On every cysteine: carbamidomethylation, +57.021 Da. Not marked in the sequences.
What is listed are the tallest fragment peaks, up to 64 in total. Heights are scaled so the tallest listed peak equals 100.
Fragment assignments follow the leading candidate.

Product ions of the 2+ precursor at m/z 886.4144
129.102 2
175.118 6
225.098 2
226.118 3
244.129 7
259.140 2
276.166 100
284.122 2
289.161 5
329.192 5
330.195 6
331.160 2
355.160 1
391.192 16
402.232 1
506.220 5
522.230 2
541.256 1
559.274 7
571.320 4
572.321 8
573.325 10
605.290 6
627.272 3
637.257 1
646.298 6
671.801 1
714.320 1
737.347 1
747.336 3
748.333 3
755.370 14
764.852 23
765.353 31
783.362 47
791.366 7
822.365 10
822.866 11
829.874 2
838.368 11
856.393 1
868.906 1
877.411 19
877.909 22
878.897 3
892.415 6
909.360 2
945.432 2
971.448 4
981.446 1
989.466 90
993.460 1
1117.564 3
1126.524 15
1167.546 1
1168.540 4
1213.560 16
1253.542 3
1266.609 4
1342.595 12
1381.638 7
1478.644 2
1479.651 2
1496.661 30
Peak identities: y1 +R at 175.118, y2 +T at 276.166, y3 +D at 391.192, y4 +D at 506.220, y5 +V at 605.290, y6 +W at 791.366, y7 +T at 892.415, y8 +P at 989.466, y9 +H at 1126.524, y10 +S at 1213.560, y11 +E at 1342.595, y11(2+) at 671.801, y13(2+) +SV at 764.852, y14(2+) +D at 822.365, b2 +KD at 244.129, b3 +S at 331.160, b5 +VE at 559.274, b6 +S at 646.298, b7 +H at 783.362, b10 +PTW at 1167.546, b11 +V at 1266.609, b12 +D at 1381.638, b13 +D at 1496.661, y2-NH3 at 259.140, y8-H2O at 971.448, b2-H2O at 226.118, b5-H2O at 541.256, b7-H2O at 765.353, b13-H2O at 1478.644, a7 at 755.370, precursor-H2O(2+) at 877.411, precursor-NH3(2+) at 877.909, int. SH at 225.098, y14(2+) iso1 at 822.866, b13-H2O iso1 at 1479.651
Best match: KDSVESHPTWVDDTR (very strong, 99%)
Mods: none
Formula: C75H114N22O28
Monoisotopic mass: 1770.8173 Da
Mass error: -1.7 ppm
Intensity explained: 85%
Cleavages seen: 14 of 14
Protein: Early estrogen-induced gene 1 protein (EEIG1, Q5T9C2)
Residues: 309-323

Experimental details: The material is from Homo sapiens. Peptides were produced with trypsin as the protease. Peptides were fragmented with HCD.